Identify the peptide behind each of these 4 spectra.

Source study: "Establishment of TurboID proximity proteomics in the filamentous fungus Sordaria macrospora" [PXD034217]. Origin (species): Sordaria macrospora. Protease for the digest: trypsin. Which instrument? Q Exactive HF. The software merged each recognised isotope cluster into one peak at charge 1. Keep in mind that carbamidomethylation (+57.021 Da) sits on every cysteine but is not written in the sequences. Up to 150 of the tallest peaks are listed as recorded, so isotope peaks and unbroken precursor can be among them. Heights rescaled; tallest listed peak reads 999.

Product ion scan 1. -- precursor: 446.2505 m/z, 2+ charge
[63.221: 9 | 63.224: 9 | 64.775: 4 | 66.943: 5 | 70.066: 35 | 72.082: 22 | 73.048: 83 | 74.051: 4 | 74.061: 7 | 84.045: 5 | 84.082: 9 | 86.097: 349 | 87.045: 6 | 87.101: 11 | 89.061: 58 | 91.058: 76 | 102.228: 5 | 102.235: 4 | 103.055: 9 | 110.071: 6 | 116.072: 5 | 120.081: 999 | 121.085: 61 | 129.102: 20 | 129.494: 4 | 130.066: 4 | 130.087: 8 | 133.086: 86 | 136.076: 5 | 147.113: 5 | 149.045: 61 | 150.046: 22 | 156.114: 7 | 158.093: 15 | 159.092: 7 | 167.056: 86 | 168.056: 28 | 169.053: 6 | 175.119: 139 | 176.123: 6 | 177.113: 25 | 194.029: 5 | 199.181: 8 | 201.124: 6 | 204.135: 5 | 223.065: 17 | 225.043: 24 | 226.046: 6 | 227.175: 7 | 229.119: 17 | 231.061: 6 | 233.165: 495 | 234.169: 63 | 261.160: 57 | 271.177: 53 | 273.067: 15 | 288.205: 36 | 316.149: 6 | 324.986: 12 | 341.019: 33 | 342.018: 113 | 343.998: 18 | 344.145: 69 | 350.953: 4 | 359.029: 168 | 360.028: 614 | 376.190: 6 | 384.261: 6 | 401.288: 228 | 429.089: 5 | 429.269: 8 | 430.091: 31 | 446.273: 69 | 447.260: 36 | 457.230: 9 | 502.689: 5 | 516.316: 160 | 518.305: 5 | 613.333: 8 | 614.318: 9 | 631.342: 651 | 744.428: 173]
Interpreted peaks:
| m/z | ion |
|---|---|
| 175.119 | y1 |
| 288.205 | y2 |
| 401.288 | y3 |
| 516.316 | y4 |
| 631.342 | y5 |
| 744.428 | y6 |
| 261.160 | b2 |
| 376.190 | b3 |
| 158.093 | y1-NH3 |
| 271.177 | y2-NH3 |
| 384.261 | y3-NH3 |
| 613.333 | y5-H2O |
| 614.318 | y5-NH3 |
| 233.165 | a2 |
| 199.181 | internal IL-CO |
| 201.124 | internal LD-CO |
| 227.175 | internal IL |
| 229.119 | internal LD |
| 231.061 | internal DD |
| 344.145 | internal LDD |
| 457.230 | internal LDDI |
| 86.097 | immonium L/I |
| 120.081 | immonium F |
| 87.101 | immonium L/I iso1 |
| 121.085 | immonium F iso1 |
| 176.123 | y1 iso1 |
| 234.169 | a2 iso1 |
Putative IDs:
1) FLDDILR (confidence 0.99)
Elemental formula: C41H66N10O12
Monoisotopic mass: 890.4862 Da
Precursor error: +0.3 ppm
Bond coverage: 6 of 6
Stretches of unproven order: none

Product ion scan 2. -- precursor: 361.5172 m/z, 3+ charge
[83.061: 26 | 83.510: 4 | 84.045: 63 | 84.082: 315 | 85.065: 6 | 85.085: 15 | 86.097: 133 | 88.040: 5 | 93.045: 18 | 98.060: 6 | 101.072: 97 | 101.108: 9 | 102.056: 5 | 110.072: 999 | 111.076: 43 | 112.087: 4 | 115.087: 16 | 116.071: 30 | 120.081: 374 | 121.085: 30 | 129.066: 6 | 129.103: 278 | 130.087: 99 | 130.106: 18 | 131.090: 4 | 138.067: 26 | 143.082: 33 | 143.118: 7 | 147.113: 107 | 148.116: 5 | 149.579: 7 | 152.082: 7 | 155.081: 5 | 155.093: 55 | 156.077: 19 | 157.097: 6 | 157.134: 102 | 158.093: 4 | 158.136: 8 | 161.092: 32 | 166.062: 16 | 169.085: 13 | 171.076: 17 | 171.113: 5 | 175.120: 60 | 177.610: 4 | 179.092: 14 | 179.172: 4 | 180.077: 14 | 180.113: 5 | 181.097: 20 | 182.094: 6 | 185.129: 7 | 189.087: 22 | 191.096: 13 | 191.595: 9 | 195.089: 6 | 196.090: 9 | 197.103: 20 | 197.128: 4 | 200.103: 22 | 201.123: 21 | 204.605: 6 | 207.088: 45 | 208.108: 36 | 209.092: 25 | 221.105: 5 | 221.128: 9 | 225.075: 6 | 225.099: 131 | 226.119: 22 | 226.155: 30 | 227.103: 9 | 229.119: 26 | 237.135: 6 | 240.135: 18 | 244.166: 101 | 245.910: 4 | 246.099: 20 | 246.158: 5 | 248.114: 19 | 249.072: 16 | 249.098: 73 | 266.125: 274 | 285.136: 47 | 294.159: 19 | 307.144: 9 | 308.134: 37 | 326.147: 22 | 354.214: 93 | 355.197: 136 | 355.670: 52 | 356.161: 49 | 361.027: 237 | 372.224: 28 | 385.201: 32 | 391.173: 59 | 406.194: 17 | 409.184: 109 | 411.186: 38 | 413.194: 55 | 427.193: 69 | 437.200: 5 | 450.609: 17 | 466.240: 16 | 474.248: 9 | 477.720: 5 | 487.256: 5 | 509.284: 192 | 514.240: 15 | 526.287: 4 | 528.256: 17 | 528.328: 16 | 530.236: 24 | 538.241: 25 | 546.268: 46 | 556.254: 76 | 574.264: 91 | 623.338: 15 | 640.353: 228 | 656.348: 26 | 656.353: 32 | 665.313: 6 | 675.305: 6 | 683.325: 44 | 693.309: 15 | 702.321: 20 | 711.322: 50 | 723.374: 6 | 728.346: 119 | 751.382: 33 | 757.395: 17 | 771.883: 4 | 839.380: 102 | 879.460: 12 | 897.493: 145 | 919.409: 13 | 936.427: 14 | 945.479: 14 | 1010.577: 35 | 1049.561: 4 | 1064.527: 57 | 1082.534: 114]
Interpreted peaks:
| m/z | ion |
|---|---|
| 147.113 | y1 |
| 244.166 | y2 |
| 372.224 | y3 |
| 509.284 | y4 |
| 656.353 | y5 |
| 757.395 | y6 |
| 945.479 | y8 |
| 225.099 | b2 |
| 326.147 | b3 |
| 427.193 | b4 |
| 574.264 | b5 |
| 711.322 | b6 |
| 356.161 | b6^2 |
| 839.380 | b7 |
| 936.427 | b8 |
| 129.103 | y1-H2O |
| 130.087 | y1-NH3 |
| 226.155 | y2-H2O |
| 354.214 | y3-H2O |
| 355.197 | y3-NH3 |
| 207.088 | b2-H2O |
| 308.134 | b3-H2O |
| 409.184 | b4-H2O |
| 556.254 | b5-H2O |
| 693.309 | b6-H2O |
| 411.186 | b7-H2O^2 |
| 919.409 | b8-NH3 |
| 197.103 | a2 |
| 546.268 | a5 |
| 683.325 | a6 |
| 1082.534 | precursor |
| 161.092 | internal ST-CO |
| 171.076 | internal ST-H2O |
| 189.087 | internal ST |
| 226.119 | internal QP |
| 266.125 | internal HQ |
| 285.136 | internal FH |
| 413.194 | internal FHQ |
| 437.200 | internal STTF |
| 514.240 | internal TFHQ |
| 84.045 | immonium Q-NH3 |
| 84.082 | immonium K-NH3 |
| 101.072 | immonium Q |
| 101.108 | immonium K |
| 110.072 | immonium H |
| 120.081 | immonium F |
| 85.085 | immonium K-NH3 iso1 |
| 111.076 | immonium H iso1 |
| 121.085 | immonium F iso1 |
| 130.106 | y1-H2O iso1 |
| 131.090 | y1-NH3 iso1 |
| 148.116 | y1 iso1 |
Putative IDs:
1) HSTTFHQPK (confidence 0.99)
Elemental formula: C48H71N15O14
Monoisotopic mass: 1081.5305 Da
Precursor error: -0.7 ppm
Bond coverage: 8 of 8
Stretches of unproven order: none

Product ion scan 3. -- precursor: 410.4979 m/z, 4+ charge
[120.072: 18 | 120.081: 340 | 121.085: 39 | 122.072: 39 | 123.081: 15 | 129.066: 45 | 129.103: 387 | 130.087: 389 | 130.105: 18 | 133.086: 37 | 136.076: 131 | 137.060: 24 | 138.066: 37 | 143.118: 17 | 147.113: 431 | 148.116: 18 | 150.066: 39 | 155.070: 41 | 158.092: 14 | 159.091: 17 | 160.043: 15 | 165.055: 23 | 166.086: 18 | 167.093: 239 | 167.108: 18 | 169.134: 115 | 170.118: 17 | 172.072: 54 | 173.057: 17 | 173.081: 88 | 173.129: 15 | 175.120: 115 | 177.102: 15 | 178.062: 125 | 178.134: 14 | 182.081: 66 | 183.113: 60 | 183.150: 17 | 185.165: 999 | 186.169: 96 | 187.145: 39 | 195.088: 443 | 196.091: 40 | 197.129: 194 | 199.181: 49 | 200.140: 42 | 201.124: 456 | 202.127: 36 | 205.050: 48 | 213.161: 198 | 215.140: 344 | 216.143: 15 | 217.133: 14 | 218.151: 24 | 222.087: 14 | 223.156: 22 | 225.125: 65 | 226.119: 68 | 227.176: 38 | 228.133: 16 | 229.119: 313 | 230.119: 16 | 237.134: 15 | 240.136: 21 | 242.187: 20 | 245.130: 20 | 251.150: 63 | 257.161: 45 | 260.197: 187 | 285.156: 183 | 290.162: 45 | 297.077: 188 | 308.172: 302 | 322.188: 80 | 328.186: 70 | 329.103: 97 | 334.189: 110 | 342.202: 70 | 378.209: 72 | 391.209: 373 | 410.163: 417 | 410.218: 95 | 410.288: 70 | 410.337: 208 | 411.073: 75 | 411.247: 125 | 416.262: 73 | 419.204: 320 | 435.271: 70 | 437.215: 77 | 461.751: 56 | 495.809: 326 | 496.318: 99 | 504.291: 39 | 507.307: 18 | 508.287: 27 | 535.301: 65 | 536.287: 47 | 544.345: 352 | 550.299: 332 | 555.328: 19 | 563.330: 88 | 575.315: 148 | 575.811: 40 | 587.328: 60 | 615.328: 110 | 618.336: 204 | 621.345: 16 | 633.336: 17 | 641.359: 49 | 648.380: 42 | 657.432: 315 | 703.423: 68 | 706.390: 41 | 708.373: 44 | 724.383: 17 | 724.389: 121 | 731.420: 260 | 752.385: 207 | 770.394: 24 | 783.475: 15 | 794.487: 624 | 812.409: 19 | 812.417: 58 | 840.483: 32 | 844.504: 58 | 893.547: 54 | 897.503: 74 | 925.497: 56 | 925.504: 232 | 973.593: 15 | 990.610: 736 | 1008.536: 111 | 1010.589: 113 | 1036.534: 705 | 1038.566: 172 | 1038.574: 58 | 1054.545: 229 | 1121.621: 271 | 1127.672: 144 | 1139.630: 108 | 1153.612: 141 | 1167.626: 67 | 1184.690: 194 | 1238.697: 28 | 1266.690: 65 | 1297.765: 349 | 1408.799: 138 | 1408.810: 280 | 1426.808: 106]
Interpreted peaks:
| m/z | ion |
|---|---|
| 147.113 | y1 |
| 260.197 | y2 |
| 187.145 | y3^2 |
| 544.345 | y5 |
| 657.432 | y6 |
| 794.487 | y7 |
| 893.547 | y8 |
| 990.610 | y9 |
| 495.809 | y9^2 |
| 1127.672 | y10 |
| 1184.690 | y11 |
| 1297.765 | y12 |
| 1426.808 | y13 |
| 213.161 | b2 |
| 342.202 | b3 |
| 328.186 | b9^3 |
| 1266.690 | b12 |
| 129.103 | y1-H2O |
| 130.087 | y1-NH3 |
| 242.187 | y2-H2O |
| 973.593 | y9-NH3 |
| 1408.810 | y13-H2O |
| 185.165 | a2 |
| 1238.697 | a12 |
| 285.156 | internal LGN |
| 308.172 | internal LGH |
| 334.189 | internal HPV |
| 391.209 | internal GHPV |
| 437.215 | internal ELGH |
| 504.291 | internal PVHLG |
| 618.336 | internal PVHLGN |
| 130.105 | y1-H2O iso1 |
| 148.116 | y1 iso1 |
| 186.169 | a2 iso1 |
Putative IDs:
1) LVELGHPVHLGNIIK (confidence 0.99)
Elemental formula: C76H127N21O19
Monoisotopic mass: 1637.9617 Da
Precursor error: +0.5 ppm
Bond coverage: 12 of 14
Stretches of unproven order: L1-V2, G11-N12

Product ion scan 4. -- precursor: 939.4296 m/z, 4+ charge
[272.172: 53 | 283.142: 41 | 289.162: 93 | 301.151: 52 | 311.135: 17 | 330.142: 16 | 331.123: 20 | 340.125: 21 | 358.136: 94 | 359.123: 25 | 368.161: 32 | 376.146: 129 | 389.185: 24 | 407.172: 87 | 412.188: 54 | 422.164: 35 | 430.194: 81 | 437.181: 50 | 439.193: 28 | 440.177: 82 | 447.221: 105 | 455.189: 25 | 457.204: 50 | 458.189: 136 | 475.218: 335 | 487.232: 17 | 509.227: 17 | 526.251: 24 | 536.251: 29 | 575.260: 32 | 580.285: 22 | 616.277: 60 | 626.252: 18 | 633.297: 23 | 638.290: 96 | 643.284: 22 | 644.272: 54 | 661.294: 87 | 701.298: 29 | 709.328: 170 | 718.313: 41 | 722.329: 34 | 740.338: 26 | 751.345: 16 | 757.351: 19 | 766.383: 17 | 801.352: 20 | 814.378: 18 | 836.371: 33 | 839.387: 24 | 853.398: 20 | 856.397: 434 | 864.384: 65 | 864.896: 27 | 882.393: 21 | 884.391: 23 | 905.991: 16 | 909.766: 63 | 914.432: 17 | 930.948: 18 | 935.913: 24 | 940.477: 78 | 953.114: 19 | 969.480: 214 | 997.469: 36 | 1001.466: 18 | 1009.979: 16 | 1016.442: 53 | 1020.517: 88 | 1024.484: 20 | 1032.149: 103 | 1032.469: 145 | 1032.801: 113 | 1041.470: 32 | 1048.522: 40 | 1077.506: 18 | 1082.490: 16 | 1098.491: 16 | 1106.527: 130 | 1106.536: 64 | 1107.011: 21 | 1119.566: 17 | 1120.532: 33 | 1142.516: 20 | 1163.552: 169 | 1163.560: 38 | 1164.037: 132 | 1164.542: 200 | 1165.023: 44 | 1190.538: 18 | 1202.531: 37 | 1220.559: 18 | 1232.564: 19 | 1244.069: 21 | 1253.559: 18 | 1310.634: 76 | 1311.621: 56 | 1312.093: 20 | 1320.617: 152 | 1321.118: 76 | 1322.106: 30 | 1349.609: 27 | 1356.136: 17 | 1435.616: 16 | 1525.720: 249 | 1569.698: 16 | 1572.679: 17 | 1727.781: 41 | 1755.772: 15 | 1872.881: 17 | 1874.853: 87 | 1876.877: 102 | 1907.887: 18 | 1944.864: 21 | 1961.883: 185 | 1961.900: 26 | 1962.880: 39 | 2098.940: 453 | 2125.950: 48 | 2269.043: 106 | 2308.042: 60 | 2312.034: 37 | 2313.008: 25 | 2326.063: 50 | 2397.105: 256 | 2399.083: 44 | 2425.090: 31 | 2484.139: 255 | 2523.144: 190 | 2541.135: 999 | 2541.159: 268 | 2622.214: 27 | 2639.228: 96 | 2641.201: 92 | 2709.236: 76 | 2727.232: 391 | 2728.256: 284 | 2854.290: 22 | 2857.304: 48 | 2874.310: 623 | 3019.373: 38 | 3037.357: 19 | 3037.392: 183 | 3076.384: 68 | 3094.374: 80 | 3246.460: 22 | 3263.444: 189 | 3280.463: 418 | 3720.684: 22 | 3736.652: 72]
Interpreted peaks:
| m/z | ion |
|---|---|
| 289.162 | y2 |
| 638.290 | y5 |
| 709.328 | y6 |
| 856.397 | y7 |
| 969.480 | y8 |
| 1106.536 | y9 |
| 1163.560 | y10 |
| 1310.634 | y11 |
| 1525.720 | y13 |
| 1727.781 | y15 |
| 1874.853 | y16 |
| 1961.883 | y17 |
| 2098.940 | y18 |
| 2269.043 | y20 |
| 2326.063 | y21 |
| 2397.105 | y22 |
| 2484.139 | y23 |
| 2541.159 | y24 |
| 1320.617 | y25^2 |
| 909.766 | y26^3 |
| 2874.310 | y27 |
| 3037.392 | y28 |
| 1032.149 | y29^3 |
| 376.146 | b4 |
| 475.218 | b5 |
| 661.294 | b6 |
| 718.313 | b7 |
| 3280.463 | b31 |
| 311.135 | y5-NH3^2 |
| 1944.864 | y17-NH3 |
| 1041.470 | y18-NH3^2 |
| 2308.042 | y21-H2O |
| 1190.538 | y22-NH3^2 |
| 2523.144 | y24-H2O |
| 2622.214 | y25-H2O |
| 1311.621 | y25-H2O^2 |
| 1312.093 | y25-NH3^2 |
| 2709.236 | y26-H2O |
| 2857.304 | y27-NH3 |
| 3019.373 | y28-H2O |
| 3076.384 | y29-H2O |
| 358.136 | b4-H2O |
| 359.123 | b4-NH3 |
| 457.204 | b5-H2O |
| 458.189 | b5-NH3 |
| 643.284 | b6-H2O |
| 644.272 | b6-NH3 |
| 701.298 | b7-NH3 |
| 1253.559 | b12-H2O |
| 3263.444 | b31-NH3 |
| 447.221 | a5 |
| 633.297 | a6 |
| 283.142 | internal SNV-H2O |
| 301.151 | internal SNV |
| 331.123 | internal DSQ |
| 368.161 | internal GYF |
| 407.172 | internal WGY |
| 487.232 | internal SNVW |
| 1321.118 | y25^2 iso1 |
| 1962.880 | y17 iso1 |
Putative IDs:
1) SSSNVWGYFSVGSAGGIHSFSDSQFGHIFAYGENR (confidence 0.99)
Elemental formula: C169H232N46O53
Monoisotopic mass: 3753.6873 Da
Precursor error: +0.5 ppm
Bond coverage: 26 of 34
Stretches of unproven order: S1-N4, G16-I17, S21-D22, S23-Q24, G32-E33, N34-R35